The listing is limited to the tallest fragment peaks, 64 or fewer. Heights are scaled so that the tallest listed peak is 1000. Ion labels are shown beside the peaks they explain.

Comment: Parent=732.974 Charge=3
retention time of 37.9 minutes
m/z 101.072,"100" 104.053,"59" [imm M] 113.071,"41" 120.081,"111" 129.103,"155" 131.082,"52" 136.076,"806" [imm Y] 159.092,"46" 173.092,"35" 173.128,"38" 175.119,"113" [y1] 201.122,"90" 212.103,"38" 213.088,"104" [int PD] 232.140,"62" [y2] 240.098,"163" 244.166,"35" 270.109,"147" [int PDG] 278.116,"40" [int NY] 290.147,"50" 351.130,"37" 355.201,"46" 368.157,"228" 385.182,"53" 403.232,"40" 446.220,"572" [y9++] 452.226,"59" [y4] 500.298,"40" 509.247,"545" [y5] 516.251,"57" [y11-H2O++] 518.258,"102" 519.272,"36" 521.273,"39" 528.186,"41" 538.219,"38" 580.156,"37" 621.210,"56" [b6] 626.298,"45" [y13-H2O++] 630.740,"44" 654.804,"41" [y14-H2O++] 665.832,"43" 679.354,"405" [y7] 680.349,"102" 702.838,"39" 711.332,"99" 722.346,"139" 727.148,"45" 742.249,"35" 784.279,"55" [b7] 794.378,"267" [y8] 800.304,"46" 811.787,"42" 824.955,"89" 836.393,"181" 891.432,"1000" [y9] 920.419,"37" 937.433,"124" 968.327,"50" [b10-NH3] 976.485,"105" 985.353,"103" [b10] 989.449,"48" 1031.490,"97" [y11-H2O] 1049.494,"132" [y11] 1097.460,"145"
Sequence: MGM[+15.9949]GNNYSGGYGTPDGLGGYGR
P(correct): 55%
Other possibilities: M[+15.9949]GMGNNYSGGYGTPDGLGGYGR (prob. 45%)
Species: Homo sapiens | Measured neutral mass: 2195.900 Da

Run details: The sample material stems from Homo sapiens. The proteins underwent trypsin digestion. Which fragmentation method? HCD.